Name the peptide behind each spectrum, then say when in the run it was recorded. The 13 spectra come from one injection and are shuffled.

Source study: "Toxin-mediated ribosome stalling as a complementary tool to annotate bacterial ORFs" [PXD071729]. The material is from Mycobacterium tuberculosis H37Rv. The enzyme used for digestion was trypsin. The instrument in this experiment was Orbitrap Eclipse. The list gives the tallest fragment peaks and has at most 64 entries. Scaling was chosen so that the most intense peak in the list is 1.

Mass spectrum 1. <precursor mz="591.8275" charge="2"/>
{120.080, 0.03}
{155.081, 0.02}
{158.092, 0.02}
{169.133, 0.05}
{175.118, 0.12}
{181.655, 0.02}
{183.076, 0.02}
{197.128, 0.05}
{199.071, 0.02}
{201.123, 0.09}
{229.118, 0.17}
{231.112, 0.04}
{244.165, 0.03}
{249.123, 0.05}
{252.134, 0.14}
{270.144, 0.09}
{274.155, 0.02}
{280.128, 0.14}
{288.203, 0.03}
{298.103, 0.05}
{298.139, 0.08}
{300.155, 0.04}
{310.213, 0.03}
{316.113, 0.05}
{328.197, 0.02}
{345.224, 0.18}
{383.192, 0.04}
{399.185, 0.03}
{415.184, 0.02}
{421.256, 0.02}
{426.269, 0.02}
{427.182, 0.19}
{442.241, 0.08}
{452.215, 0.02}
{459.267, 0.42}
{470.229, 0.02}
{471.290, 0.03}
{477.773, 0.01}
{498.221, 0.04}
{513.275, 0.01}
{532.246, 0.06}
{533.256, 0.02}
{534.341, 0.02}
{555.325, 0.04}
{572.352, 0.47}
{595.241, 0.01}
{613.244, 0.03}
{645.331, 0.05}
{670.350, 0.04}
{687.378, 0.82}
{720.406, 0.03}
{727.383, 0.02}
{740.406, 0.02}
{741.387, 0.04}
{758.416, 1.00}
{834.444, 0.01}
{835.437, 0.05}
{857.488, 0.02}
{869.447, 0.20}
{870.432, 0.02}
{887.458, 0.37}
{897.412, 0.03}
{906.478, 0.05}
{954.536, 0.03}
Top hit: DIPVLIGGGGER
Est. probability: 0.99
Other possibilities: none found
Peak identities:
158.09: y(1)-NH3
175.12: y(1)
201.12: a(2)
229.12: b(2)
310.21: internal IPV
477.77: y(10)++
532.25: y(6)
645.33: y(7)
740.41: y(8)-H2O
741.39: y(8)-NH3
758.42: y(8)
857.49: y(9)
954.54: y(10)
Likely interfering peptide: EFANGEIFVR (2+, m/z 591.30): y(3) 421.26, y(4) 534.34, y(6) 720.41, y(7) 834.44
Elution time: 78.7 minutes

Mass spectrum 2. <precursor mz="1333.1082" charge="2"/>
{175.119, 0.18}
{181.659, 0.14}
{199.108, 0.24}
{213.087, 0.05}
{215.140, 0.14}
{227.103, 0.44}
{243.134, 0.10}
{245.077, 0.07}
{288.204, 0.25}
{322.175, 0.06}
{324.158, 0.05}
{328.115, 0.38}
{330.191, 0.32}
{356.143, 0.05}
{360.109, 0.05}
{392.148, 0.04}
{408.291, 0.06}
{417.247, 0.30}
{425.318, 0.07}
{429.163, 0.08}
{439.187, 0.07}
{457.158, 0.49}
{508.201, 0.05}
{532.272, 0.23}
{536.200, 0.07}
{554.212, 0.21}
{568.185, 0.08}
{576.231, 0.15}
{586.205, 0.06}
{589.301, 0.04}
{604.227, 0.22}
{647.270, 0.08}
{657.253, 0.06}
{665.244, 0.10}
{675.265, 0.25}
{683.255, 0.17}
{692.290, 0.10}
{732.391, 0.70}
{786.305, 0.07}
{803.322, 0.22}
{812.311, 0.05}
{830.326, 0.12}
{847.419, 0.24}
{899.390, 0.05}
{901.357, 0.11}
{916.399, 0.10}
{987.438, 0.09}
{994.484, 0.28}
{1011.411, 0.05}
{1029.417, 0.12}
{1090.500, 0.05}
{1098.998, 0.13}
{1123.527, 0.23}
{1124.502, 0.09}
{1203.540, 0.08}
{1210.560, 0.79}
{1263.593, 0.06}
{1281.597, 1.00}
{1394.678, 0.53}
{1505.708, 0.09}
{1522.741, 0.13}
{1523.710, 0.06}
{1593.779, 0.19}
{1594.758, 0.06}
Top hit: ELPEPDDEFAQLASEFDSIDELR
Est. probability: 0.99
Other possibilities: none found
Peak identities:
175.12: y(1)
199.11: internal PE-CO
213.09: internal PD
215.14: a(2)
227.10: internal PE
243.13: b(2)
245.08: internal DE
288.20: y(2)
322.18: b(3)-H2O
324.16: internal PEP
328.12: internal PDD
392.15: internal DEF
417.25: y(3)
457.16: internal EPDD
532.27: y(4)
554.21: internal PEPDD
604.23: internal PDDEF
675.27: internal PDDEFA
683.26: internal PEPDDE
732.39: y(6)
847.42: y(7)
994.48: y(8)
1099.00: y(19)++
1123.53: y(9)
1203.54: y(21)-NH3++
1210.56: y(10)
1263.59: y(11)-H2O
1281.60: y(11)
1394.68: y(12)
1505.71: y(13)-NH3
1522.74: y(13)
1593.78: y(14)
Elution time: 121.5 minutes

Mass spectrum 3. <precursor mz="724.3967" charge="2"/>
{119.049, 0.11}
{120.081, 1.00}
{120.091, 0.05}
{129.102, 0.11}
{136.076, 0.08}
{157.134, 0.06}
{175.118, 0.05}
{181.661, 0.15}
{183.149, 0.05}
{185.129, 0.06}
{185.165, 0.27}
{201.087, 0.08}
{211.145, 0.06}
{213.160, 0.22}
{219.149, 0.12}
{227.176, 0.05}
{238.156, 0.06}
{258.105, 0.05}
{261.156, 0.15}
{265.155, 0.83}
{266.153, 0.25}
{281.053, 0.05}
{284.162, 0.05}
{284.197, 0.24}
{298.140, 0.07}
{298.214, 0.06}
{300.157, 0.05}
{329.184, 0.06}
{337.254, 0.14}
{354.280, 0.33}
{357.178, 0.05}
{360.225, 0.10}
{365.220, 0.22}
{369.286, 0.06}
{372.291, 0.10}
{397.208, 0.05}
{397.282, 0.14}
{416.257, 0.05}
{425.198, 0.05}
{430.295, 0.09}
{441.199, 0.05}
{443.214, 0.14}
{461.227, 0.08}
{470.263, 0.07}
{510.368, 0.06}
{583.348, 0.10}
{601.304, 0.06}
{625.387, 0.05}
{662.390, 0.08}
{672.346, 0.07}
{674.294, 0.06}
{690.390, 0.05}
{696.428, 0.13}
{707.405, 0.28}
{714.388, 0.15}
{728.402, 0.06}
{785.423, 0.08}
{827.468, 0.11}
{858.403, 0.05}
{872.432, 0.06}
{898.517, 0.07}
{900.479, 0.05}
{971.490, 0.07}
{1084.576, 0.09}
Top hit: VLALIDAMAEGVFV
Est. probability: 0.99
Other possibilities: none found
Peak identities:
120.08: Imm-F
157.13: internal LA-CO
185.13: internal LA
185.17: a(2)
201.09: internal AE
213.16: b(2)
227.18: internal LI
265.16: y(2)
284.20: b(3)
298.21: internal LAL
300.16: internal IDA
357.18: internal AEGV
369.29: a(4)
397.28: b(4)
510.37: b(5)
625.39: b(6)
696.43: b(7)
827.47: b(8)
898.52: b(9)
1084.58: b(11)
Elution time: 127.4 minutes

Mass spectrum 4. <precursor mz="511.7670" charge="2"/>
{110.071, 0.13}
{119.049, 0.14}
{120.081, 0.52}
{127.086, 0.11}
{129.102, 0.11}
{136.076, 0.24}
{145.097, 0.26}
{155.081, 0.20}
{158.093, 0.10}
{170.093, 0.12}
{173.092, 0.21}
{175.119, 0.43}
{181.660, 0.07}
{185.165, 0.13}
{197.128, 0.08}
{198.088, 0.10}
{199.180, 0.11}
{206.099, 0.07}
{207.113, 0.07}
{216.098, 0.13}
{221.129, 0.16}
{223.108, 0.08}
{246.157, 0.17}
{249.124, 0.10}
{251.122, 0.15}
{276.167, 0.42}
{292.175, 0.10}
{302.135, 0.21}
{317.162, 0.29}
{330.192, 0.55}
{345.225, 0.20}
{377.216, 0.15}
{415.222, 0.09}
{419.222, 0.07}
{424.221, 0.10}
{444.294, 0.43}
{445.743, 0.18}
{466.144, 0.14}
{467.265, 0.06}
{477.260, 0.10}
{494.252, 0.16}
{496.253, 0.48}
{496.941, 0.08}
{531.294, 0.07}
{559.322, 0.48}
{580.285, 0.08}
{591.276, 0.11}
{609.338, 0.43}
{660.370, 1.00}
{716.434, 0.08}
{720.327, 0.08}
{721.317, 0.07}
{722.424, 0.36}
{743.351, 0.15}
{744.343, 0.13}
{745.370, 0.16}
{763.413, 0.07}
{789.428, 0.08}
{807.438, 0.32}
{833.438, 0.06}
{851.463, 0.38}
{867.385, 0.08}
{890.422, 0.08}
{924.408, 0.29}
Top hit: GGTFTDVVAR
Est. probability: 0.99
Other possibilities: none found
Peak identities:
120.08: Imm-F
158.09: y(1)-NH3
175.12: y(1)
198.09: b(3)-H2O
216.10: b(3)
246.16: y(2)
345.23: y(3)
444.29: y(4)
445.74: y(8)-H2O++
559.32: y(5)
660.37: y(6)
789.43: y(7)-H2O
807.44: y(7)
Likely interfering peptide: TAELIGYTR (2+, m/z 512.28): b(2) 173.09, y(2) 276.17, b(3) 302.14, b(4) 415.22, y(4) 496.25, y(5) 609.34, y(6) 722.42, y(7) 851.46
Elution time: 56.9 minutes

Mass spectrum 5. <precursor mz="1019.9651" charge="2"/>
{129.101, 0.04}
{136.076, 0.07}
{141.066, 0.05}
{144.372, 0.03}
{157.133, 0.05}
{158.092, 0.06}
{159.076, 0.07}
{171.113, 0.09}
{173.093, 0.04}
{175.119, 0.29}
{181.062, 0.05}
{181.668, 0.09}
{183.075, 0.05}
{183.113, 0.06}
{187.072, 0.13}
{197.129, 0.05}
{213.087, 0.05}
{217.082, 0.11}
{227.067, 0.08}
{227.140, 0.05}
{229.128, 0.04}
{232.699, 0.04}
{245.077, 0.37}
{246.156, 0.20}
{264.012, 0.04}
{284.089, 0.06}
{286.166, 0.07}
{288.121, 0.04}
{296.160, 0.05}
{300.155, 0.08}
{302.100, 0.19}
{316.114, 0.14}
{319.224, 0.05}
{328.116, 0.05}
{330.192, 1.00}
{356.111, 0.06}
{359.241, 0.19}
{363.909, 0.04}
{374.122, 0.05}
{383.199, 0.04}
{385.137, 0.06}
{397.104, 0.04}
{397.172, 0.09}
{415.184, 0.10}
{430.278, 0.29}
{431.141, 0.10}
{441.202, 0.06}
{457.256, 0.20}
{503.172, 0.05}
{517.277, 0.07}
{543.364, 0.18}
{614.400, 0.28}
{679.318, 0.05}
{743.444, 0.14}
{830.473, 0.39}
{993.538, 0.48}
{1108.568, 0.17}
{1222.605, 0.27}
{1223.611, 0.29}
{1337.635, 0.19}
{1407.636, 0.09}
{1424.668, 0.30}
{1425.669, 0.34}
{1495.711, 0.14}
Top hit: LGEDEASDNDYSEALALAR
Est. probability: 0.99
Other possibilities: none found
Peak identities:
136.08: Imm-Y
141.07: internal AS-H2O
158.09: y(1)-NH3
159.08: internal AS
171.11: b(2)
175.12: y(1)
187.07: internal GE
217.08: internal SE
227.07: internal ED-H2O
229.13: y(2)-NH3
245.08: internal ED
246.16: y(2)
284.09: internal GED-H2O
288.12: internal EAS
300.16: b(3)
302.10: internal GED
316.11: internal DEA
356.11: internal EDE-H2O
359.24: y(3)
374.12: internal EDE
397.17: b(4)-H2O
415.18: b(4)
430.28: y(4)
431.14: internal GEDE
543.36: y(5)
614.40: y(6)
743.44: y(7)
830.47: y(8)
993.54: y(9)
1108.57: y(10)
1222.61: y(11)
1223.61: y(11) isotope
1337.64: y(12)
1407.64: y(13)-NH3
1424.67: y(13)
1425.67: y(13) isotope
1495.71: y(14)
Elution time: 85.3 minutes

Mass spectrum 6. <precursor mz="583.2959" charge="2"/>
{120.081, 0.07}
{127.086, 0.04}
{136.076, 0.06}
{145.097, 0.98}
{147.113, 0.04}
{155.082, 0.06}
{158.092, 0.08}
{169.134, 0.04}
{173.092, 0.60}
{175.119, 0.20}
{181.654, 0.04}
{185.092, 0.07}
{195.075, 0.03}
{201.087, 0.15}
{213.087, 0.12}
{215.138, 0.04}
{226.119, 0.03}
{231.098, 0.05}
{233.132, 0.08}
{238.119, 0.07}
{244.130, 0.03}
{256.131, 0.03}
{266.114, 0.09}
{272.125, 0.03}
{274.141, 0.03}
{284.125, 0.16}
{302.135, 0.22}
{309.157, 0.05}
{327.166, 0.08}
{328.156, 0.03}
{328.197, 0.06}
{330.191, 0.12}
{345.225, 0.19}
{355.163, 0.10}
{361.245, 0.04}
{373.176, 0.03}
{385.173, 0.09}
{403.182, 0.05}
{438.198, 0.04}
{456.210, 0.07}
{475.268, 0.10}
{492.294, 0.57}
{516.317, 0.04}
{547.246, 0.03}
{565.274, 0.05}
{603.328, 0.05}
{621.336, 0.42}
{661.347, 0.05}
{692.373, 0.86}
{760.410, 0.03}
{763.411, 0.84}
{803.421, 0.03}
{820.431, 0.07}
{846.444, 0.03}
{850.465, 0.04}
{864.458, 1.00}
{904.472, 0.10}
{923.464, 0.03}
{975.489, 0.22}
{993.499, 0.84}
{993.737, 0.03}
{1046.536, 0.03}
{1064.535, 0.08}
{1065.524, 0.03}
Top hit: TAETAAEFGLR
Est. probability: 0.99
Other possibilities: none found
Peak identities:
120.08: Imm-F
145.10: a(2)
155.08: b(2)-H2O
158.09: y(1)-NH3
173.09: b(2)
175.12: y(1)
201.09: internal AE
213.09: internal ET-H2O
226.12: internal TAA-H2O
231.10: internal ET
244.13: internal TAA
272.13: internal AAE
274.14: a(3)
284.13: b(3)-H2O
302.14: b(3)
328.20: y(3)-NH3
345.23: y(3)
385.17: b(4)-H2O
403.18: b(4)
456.21: b(5)-H2O
475.27: y(4)-NH3
492.29: y(4)
603.33: y(5)-H2O
621.34: y(5)
692.37: y(6)
763.41: y(7)
846.44: y(8)-H2O
864.46: y(8)
975.49: y(9)-H2O
993.50: y(9)
1046.54: y(10)-H2O
1064.54: y(10)
Elution time: 63.1 minutes

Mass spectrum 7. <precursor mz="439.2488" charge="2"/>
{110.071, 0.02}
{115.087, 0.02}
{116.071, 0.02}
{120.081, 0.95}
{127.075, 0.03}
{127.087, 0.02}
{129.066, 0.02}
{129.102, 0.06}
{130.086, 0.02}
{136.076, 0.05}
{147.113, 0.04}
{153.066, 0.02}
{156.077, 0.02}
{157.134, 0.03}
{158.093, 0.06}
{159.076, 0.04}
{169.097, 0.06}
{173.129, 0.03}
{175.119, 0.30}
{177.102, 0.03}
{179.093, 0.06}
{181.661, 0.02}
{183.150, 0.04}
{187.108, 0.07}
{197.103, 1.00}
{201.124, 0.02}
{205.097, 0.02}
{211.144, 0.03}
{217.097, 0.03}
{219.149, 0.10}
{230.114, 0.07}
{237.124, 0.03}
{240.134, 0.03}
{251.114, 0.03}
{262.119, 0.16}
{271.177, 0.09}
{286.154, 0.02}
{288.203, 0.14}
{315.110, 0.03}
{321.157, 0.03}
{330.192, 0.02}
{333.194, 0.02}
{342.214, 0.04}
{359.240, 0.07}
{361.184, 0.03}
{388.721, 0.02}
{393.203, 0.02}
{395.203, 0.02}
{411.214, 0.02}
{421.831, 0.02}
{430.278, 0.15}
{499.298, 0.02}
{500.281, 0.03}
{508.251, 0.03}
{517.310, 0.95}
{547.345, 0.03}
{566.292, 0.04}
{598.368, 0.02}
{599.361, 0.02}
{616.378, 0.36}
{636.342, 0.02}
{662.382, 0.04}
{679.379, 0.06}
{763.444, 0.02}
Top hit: GGFVSAALR
Est. probability: 0.99
Other possibilities: none found
Peak identities:
120.08: Imm-F
158.09: y(1)-NH3
159.08: internal SA
169.10: internal VS-H2O
175.12: y(1)
177.10: internal GF-CO
187.11: internal VS
205.10: internal GF
230.11: internal SAA
262.12: b(3)
271.18: y(2)-NH3
288.20: y(2)
333.19: a(4)
342.21: y(3)-NH3
359.24: y(3)
361.18: b(4)
430.28: y(4)
499.30: y(5)-H2O
500.28: y(5)-NH3
517.31: y(5)
598.37: y(6)-H2O
616.38: y(6)
763.44: y(7)
Elution time: 62.2 minutes

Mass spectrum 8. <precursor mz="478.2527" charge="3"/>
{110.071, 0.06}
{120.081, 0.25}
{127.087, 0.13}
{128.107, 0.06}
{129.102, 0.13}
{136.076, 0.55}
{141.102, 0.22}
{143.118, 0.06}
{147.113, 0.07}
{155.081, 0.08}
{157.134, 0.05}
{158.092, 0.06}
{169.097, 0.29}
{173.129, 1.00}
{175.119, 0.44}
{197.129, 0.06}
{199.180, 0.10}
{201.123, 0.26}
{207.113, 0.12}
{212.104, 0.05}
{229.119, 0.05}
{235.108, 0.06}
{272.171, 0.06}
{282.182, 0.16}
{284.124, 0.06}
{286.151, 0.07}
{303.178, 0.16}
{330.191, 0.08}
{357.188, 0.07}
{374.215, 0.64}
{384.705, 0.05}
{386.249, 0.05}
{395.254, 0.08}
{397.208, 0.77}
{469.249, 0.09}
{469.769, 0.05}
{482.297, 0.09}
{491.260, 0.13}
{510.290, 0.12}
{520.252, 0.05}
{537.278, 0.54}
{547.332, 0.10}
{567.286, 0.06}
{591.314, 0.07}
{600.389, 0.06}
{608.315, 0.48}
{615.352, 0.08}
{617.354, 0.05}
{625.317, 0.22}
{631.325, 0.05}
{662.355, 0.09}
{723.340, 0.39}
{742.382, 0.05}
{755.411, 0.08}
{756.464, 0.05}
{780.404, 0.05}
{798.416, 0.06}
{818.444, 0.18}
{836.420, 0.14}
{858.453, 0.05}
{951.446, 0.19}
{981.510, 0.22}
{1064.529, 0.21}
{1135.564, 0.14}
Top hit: TVPALDIDAYAQR
Est. probability: 0.99
Other possibilities: none found
Peak identities:
136.08: Imm-Y
141.10: internal PA-CO
158.09: y(1)-NH3
169.10: internal PA
173.13: a(2)
175.12: y(1)
197.13: internal VP
201.12: b(2)
207.11: internal AY-CO
229.12: internal LD
235.11: internal AY
282.18: internal PAL
286.15: y(2)-NH3
303.18: y(2)
357.19: y(3)-NH3
374.22: y(3)
397.21: internal PALD
482.30: b(5)
510.29: internal PALDI
520.25: y(4)-NH3
537.28: y(4)
608.32: y(5)
625.32: internal PALDID
723.34: y(6)
836.42: y(7)
951.45: y(8)
1064.53: y(9)
1135.56: y(10)
Elution time: 86.5 minutes

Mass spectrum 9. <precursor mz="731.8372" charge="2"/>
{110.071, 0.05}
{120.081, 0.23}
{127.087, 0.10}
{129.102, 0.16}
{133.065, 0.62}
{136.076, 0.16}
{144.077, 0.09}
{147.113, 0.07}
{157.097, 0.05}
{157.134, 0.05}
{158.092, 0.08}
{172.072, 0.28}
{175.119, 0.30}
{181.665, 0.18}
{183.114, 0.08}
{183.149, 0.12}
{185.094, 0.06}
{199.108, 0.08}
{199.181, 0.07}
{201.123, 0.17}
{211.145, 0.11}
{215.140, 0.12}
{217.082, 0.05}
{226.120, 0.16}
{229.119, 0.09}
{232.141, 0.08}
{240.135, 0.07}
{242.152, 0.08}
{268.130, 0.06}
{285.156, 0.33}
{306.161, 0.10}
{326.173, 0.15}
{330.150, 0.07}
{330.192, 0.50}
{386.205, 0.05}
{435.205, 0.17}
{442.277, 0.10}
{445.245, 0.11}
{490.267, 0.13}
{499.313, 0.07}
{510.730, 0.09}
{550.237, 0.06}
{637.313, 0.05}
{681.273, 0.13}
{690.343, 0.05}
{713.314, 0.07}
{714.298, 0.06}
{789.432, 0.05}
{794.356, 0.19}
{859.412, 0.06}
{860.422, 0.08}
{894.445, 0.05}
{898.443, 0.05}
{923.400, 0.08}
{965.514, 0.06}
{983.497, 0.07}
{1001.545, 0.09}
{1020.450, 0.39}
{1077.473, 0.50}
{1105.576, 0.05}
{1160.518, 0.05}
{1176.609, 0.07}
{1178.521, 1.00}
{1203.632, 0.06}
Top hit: NGITGPELMDEMR
Est. probability: 0.99
Other possibilities: none found
Peak identities:
144.08: a(2)
158.09: y(1)-NH3
172.07: b(2)
175.12: y(1)
215.14: internal IT
268.13: b(3)-NH3
285.16: b(3)
306.16: y(2)
386.21: b(4)
435.21: y(3)
510.73: y(8)++
681.27: y(5)
794.36: y(6)
923.40: y(7)
1020.45: y(8)
1077.47: y(9)
1160.52: y(10)-H2O
1178.52: y(10)
Elution time: 84.9 minutes

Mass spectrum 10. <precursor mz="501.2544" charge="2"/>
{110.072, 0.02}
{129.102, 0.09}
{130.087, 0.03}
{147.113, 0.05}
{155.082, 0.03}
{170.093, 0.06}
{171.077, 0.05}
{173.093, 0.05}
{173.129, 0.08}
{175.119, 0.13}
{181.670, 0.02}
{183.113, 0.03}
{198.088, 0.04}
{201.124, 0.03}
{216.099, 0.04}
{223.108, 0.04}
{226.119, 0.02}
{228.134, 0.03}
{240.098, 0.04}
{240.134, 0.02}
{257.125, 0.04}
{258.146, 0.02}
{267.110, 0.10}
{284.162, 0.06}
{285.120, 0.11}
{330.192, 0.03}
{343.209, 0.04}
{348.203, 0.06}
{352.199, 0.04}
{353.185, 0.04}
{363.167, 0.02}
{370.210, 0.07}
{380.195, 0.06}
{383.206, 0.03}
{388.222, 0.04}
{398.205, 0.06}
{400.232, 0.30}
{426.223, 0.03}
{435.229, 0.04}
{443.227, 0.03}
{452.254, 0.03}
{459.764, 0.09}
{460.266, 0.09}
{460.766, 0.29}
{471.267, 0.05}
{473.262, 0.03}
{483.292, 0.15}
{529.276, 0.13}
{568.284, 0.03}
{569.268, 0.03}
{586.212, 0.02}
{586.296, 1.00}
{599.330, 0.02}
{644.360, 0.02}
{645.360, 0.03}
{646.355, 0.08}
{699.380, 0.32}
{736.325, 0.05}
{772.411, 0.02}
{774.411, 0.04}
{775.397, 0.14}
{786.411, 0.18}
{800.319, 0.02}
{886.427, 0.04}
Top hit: GGTSLGEGPAR
Est. probability: 0.99
Other possibilities: none found
Peak identities:
155.08: internal GP
173.13: internal SL-CO
175.12: y(1)
183.11: internal SL-H2O
198.09: b(3)-H2O
201.12: internal SL
216.10: b(3)
226.12: internal GPA
240.13: internal SLG-H2O
258.15: internal SLG
285.12: b(4)-H2O
343.21: y(3)
383.21: y(4)-NH3
398.21: b(5)-H2O
400.23: y(4)
435.23: y(9)-H2O++
529.28: y(5)
568.28: y(6)-H2O
569.27: y(6)-NH3
586.30: y(6)
699.38: y(7)
786.41: y(8)
Elution time: 30.9 minutes

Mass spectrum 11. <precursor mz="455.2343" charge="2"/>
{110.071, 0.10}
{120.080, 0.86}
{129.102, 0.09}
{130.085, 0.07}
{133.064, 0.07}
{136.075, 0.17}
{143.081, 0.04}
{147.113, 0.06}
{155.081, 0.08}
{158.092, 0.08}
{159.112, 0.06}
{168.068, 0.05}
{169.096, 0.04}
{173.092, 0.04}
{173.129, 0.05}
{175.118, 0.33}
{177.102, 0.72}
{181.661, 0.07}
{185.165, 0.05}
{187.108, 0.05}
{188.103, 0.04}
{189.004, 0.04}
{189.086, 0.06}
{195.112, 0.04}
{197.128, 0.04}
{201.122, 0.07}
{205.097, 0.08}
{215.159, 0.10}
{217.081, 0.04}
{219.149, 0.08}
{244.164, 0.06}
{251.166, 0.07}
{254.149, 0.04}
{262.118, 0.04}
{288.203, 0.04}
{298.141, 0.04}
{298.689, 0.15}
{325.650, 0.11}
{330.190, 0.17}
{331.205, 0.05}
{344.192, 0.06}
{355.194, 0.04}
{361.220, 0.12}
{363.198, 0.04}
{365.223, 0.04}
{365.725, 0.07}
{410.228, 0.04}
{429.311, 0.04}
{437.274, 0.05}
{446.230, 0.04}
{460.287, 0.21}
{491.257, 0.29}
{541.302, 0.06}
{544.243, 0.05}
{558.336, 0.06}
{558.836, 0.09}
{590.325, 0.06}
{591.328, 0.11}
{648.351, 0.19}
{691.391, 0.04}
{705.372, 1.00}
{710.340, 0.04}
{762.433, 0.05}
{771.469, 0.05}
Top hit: GFGGMVSVR
Est. probability: 0.99
Other possibilities: none found
Peak identities:
120.08: Imm-F
158.09: y(1)-NH3
159.11: internal VS-CO
169.10: internal VS-H2O
175.12: y(1)
177.10: a(2)
187.11: internal VS
205.10: b(2)
262.12: b(3)
344.19: y(3)-NH3
361.22: y(3)
446.23: precursor-H2O++
460.29: y(4)
591.33: y(5)
648.35: y(6)
705.37: y(7)
Elution time: 63.2 minutes

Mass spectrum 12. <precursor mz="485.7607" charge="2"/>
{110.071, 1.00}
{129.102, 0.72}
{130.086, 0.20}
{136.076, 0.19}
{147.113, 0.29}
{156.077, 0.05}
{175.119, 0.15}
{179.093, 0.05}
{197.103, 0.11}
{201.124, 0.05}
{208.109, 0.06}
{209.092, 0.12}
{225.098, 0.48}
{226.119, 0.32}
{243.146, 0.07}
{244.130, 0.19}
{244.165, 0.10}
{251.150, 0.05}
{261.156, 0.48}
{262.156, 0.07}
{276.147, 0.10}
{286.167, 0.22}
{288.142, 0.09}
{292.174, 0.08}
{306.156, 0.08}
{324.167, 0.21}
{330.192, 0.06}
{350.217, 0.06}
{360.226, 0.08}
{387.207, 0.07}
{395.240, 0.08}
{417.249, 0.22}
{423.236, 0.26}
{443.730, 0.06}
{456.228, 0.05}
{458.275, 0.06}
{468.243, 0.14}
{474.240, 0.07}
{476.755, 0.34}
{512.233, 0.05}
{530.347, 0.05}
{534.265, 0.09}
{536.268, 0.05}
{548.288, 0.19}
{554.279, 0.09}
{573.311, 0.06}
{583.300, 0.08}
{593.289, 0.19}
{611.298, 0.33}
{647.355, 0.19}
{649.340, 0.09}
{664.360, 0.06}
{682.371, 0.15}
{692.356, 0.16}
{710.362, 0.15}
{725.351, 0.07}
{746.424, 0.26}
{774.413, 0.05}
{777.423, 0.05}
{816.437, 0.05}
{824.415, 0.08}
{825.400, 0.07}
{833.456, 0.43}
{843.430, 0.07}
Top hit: HSVVMGVNK
Est. probability: 0.99
Other possibilities: none found
Peak identities:
110.07: Imm-H
129.10: y(1)-H2O
130.09: y(1)-NH3
147.11: y(1)
197.10: a(2)
225.10: b(2)
243.15: y(2)-H2O
244.13: y(2)-NH3
261.16: y(2)
306.16: b(6)++
324.17: b(3)
360.23: y(3)
387.21: internal VVMG
395.24: a(4)
417.25: y(4)
423.24: b(4)
476.76: precursor-H2O++
536.27: b(5)-H2O
548.29: y(5)
554.28: b(5)
583.30: a(6)
593.29: b(6)-H2O
611.30: b(6)
647.36: y(6)
682.37: a(7)
692.36: b(7)-H2O
710.36: b(7)
746.42: y(7)
816.44: y(8)-NH3
824.42: b(8)
833.46: y(8)
Elution time: 31.4 minutes

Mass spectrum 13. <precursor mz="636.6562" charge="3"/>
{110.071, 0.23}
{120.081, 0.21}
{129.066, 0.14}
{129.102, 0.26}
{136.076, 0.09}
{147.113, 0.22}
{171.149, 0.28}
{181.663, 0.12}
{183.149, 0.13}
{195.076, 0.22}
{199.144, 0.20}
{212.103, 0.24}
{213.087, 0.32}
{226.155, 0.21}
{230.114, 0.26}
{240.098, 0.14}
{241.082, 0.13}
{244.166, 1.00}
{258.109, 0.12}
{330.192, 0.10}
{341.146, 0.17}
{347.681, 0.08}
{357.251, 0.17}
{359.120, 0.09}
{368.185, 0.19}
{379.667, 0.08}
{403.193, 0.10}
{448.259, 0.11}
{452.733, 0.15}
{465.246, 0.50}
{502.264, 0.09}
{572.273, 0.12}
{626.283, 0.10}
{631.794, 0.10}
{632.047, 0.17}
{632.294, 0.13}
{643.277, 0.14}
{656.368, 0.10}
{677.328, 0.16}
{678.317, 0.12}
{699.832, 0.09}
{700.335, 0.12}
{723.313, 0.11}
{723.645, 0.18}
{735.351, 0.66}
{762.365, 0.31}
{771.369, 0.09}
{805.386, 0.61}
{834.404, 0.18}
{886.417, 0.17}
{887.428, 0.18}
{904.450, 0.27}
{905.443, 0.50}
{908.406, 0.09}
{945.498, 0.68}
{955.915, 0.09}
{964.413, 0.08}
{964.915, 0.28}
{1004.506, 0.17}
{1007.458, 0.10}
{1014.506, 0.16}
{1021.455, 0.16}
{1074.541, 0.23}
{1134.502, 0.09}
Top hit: HVEVPDQVVAVGDDAMVK
Est. probability: 0.99
Other possibilities: none found
Peak identities:
110.07: Imm-H
129.10: y(1)-H2O
147.11: y(1)
341.15: internal PDQ
359.12: internal GDDA
403.19: b(7)++
448.26: y(4)
452.73: b(8)++
465.25: b(4)
502.26: b(9)++
677.33: b(6)
678.32: y(6)
805.39: b(7)
834.40: y(8)
887.43: b(8)-NH3
904.45: b(8)
905.44: y(9)
1004.51: y(10)
1074.54: b(10)
Elution time: 90.3 minutes